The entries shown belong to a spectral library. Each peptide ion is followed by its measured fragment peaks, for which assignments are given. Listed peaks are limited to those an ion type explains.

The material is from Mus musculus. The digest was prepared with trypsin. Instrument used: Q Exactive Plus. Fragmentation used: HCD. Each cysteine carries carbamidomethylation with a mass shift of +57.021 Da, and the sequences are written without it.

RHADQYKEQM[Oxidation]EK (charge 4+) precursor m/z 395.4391
110.072 / 300 H immonium
112.087 / 101 R-17 immonium
129.103 / 999 y1-18
130.087 / 319 y1-17
136.076 / 407 Y immonium
147.113 / 641 y1
147.587 / 220 b2(2+)
240.620 / 249 b4(2+)
258.147 / 93 y2-18
266.172 / 39 a2
277.142 / 59 b2-17
294.167 / 481 b2
304.650 / 39 b5(2+)
359.194 / 133 y3-64
365.206 / 77 b3
423.192 / 66 y3
480.232 / 285 b4
533.246 / 67 y4-18
608.289 / 234 b5
680.301 / 105 y5
743.359 / 35 a6
744.387 / 68 y6-64
771.365 / 69 b6
808.391 / 36 y6
Match confidence: very high

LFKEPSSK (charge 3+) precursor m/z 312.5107
70.066 / 311 P immonium
74.061 / 26 y1(2+)
84.045 / 99 E-18 immonium
84.081 / 280 K-17 immonium
86.097 / 999 L/I immonium
102.055 / 64 E immonium
120.081 / 431 F immonium
129.102 / 378 y1-18
130.086 / 92 y1-17
147.112 / 135 y1
233.164 / 25 a2
234.145 / 45 y2
240.134 / 24 internal KE-18
258.143 / 30 internal KE
338.183 / 32 y6(2+)
403.209 / 24 y7-17(2+)
418.229 / 91 y4
529.259 / 64 y5-18
547.271 / 41 y5
Match confidence: very high

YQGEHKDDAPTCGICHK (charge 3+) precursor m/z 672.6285
147.113 / 534 y1
171.113 / 172 internal GI
181.097 / 999 internal PT-18
199.107 / 141 internal PT
266.161 / 401 y2-18
275.102 / 454 b2-17
284.171 / 330 y2
292.129 / 615 b2
298.096 / 105 internal CH
444.203 / 399 y3
486.723 / 148 y8(2+)
487.223 / 148 y8(2+) isotope
496.215 / 120 internal HKDD
614.306 / 639 y5
774.333 / 900 y6
857.388 / 106 y7-18
862.875 / 120 y15(2+)
875.389 / 881 y7
954.429 / 140 y8-18
955.419 / 100 y8-17
972.440 / 964 y8
1026.449 / 104 y9-17
1043.479 / 293 y9
1044.442 / 889 b9
1273.522 / 109 y11
Match confidence: very high

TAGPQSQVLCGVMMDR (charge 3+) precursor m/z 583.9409
129.066 / 97 internal AG
133.043 / 217 C(cam) immonium
145.098 / 127 a2
158.093 / 84 y1-17
173.092 / 135 b2
175.119 / 680 y1
216.098 / 126 internal QS
226.119 / 212 internal PQ
283.139 / 104 internal GPQ
317.128 / 148 internal CGV
421.186 / 280 y3
437.216 / 95 b5-18
455.226 / 137 b5
552.226 / 785 y4
651.293 / 158 y5
652.304 / 226 b7-18
653.292 / 88 b7-17
670.317 / 229 b7
708.316 / 899 y6
751.373 / 160 b8-18
769.383 / 304 b8
868.347 / 999 y7
981.429 / 268 y8
Match confidence: very high